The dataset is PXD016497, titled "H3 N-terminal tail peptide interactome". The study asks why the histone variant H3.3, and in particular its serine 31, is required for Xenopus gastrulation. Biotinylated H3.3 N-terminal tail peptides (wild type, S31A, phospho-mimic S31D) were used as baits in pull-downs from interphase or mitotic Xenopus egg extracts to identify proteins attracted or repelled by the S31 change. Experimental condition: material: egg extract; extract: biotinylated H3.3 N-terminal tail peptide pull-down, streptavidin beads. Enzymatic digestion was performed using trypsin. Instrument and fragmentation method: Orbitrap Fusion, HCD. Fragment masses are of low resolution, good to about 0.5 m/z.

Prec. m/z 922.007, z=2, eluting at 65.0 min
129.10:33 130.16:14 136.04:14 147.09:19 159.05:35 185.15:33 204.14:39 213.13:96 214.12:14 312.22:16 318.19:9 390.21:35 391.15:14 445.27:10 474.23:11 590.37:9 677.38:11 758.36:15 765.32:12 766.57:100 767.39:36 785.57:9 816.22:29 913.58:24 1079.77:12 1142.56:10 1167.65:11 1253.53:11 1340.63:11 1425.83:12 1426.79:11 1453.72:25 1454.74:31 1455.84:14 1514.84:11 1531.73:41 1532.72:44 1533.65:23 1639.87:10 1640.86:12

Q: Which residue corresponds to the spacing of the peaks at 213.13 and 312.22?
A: Taking the difference yields 99.09, in agreement with valine (V), residue mass 99.07.

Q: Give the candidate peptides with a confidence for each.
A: VLVPSTDRNALSSLWGK
Certainty: 0.99

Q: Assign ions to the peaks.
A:
ion	m/z
y14²⁺	766.57
b2	213.13
y14 M+1	1532.72
y14	1531.73
y2	204.14
y3	390.21
imm. W	159.05
y1-H2O	129.10
a2	185.15
y15²⁺	816.22
b14	1453.72
y1	147.09
b3	312.22
a14	1425.83
b15 M+1	1640.86
y14-NH3	1514.84
y6	677.38
b13	1340.63
b12	1253.53
b15	1639.87
y5	590.37